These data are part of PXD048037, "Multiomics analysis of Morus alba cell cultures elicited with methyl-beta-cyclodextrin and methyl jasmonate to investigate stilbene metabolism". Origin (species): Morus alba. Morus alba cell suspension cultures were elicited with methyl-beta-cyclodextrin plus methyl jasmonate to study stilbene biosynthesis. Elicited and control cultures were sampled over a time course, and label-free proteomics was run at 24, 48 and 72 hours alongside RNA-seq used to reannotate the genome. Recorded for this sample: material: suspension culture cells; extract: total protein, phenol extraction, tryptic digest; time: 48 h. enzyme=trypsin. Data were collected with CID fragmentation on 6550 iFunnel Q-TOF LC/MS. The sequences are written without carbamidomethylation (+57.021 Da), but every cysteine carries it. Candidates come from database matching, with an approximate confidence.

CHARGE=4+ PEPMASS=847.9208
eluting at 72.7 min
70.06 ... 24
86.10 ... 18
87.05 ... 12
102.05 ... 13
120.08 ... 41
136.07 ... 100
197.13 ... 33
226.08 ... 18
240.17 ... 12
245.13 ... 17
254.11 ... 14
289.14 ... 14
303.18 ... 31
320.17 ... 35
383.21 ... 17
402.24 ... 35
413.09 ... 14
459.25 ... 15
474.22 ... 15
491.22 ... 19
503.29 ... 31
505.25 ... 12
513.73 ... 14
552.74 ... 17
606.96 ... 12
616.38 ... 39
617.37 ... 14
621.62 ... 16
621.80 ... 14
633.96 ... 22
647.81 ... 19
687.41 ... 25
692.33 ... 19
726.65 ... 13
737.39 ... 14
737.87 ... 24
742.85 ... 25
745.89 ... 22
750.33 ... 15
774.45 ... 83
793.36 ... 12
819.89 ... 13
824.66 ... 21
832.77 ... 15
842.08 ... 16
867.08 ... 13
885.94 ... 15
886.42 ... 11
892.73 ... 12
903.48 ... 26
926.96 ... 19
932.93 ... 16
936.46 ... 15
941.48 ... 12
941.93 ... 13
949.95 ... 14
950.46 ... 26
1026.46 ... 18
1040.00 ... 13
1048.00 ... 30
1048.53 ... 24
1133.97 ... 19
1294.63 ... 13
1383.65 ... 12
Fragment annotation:
303.18 y3
402.24 y4
503.29 y5
616.38 y6
687.41 y7
774.45 y8
903.48 y9
1294.63 y12
647.81 y12++
745.89 y14++
320.17 b2
1026.46 b9
513.73 b9++
1383.65 b12
692.33 b12++
742.85 b13++
885.94 b16++
949.95 b18++
1048.00 b20++
197.13 int. PV
245.13 int. PF
70.06 Imm-P
86.10 Imm-L/I
87.05 Imm-N
120.08 Imm-F
136.07 Imm-Y
950.46 b18++ isotope
Candidates:
1. YRPSSSFNSPFLTTNAGAPVYNNESALTVGAR 90%
PTMs: none
Error: +1.7 ppm
Backbone bonds with an ion: 14 of 31
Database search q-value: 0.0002
Neutral mass: 3387.654 Da
Residues whose order the peaks leave open: Y1-R2, P3-S9, P10-L12, T14-A16, G17-A18, P19-V20, Y21-N23, G30-R32